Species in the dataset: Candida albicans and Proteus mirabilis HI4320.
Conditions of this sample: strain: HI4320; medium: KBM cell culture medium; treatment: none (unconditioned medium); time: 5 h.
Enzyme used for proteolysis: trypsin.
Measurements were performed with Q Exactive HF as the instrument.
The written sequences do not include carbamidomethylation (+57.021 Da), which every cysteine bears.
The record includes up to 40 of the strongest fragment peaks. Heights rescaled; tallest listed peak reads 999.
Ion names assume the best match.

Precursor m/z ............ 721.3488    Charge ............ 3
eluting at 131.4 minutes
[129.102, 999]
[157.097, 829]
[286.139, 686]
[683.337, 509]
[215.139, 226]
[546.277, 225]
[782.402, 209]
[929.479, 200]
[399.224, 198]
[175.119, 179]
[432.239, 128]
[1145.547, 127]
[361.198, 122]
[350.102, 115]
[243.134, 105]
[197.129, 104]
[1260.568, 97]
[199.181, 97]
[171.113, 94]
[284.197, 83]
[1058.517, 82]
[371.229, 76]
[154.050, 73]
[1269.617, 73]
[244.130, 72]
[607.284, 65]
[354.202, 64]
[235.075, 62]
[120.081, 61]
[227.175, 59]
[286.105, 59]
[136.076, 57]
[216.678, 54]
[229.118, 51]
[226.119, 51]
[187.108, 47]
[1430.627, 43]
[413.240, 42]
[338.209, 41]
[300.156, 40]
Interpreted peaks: 175.119 y1; 361.198 y2; 432.239 y3; 546.277 y4; 683.337 y5; 782.402 y6; 929.479 y7; 1058.517 y8; 1145.547 y9; 1260.568 y10; 157.097 b2; 286.139 b3; 399.224 b4; 129.102 a2; 371.229 a4; 171.113 int IG; 187.108 int VS; 199.181 int II-CO; 215.139 int EI-CO; 226.119 int GVS-H2O; 227.175 int II; 229.118 int VE; 235.075 int SM[Oxidation]; 243.134 int EI; 244.130 int GVS; 284.197 int IIG; 350.102 int SM[Oxidation]D; 413.240 int EIIG; 120.081 Imm-F
Peptide: GVEIIGVSM[Oxidation]DSEFVHNAWR - 99%
Mods: oxidation on M9 | Molecular formula: C95H144N26O30S | Backbone bonds with an ion: 13 of 18 | Source protein: Thioredoxin peroxidase (ahpC, B4EU10) | Species: Proteus mirabilis